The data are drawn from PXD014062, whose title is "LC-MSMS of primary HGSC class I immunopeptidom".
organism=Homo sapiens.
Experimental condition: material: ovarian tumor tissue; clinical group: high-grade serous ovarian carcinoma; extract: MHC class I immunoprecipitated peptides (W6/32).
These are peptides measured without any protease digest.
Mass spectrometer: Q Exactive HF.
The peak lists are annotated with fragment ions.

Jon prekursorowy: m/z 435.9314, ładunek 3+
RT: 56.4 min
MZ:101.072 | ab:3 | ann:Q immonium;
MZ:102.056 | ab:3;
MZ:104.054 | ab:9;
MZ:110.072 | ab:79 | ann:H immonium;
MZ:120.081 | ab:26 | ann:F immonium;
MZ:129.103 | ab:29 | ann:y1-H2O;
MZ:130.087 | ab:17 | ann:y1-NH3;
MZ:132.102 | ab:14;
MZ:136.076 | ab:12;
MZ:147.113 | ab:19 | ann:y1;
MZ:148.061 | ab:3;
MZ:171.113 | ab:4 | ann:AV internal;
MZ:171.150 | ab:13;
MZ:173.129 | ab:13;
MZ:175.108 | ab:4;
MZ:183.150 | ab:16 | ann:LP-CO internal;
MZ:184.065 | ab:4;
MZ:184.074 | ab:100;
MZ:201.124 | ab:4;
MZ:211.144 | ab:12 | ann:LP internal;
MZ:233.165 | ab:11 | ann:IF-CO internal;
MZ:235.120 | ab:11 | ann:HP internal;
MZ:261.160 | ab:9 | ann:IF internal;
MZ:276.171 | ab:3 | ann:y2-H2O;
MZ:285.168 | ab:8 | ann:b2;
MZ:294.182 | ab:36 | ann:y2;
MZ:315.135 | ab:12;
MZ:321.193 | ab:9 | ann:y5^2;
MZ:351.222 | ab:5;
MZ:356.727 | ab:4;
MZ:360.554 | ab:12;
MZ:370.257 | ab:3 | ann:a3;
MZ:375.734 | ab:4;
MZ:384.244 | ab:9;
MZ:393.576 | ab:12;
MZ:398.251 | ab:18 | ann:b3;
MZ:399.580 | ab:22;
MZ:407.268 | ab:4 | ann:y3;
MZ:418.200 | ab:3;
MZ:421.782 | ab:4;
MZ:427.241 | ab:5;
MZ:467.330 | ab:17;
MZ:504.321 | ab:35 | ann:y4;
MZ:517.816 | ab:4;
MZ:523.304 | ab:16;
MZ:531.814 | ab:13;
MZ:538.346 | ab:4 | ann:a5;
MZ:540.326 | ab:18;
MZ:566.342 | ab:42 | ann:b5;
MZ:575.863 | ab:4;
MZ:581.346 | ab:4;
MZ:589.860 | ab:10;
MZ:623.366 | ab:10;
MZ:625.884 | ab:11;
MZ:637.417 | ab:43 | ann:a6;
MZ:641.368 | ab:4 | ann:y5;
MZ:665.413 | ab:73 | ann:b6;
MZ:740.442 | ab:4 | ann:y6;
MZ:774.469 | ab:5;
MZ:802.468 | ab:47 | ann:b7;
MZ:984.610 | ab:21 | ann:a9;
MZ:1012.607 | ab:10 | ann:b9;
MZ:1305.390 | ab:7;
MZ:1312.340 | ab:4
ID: RQLPAVHPIFK
Probability: 99%
Other possibilities: nothing close
Modifications: none
Chemical formula: C62H100N18O13
Precursor error: +0.5 ppm
Backbone bonds with an ion: 8 of 10
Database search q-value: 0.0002
From protein: Polyunsaturated fatty acid 5-lipoxygenase (ALOX5, P09917)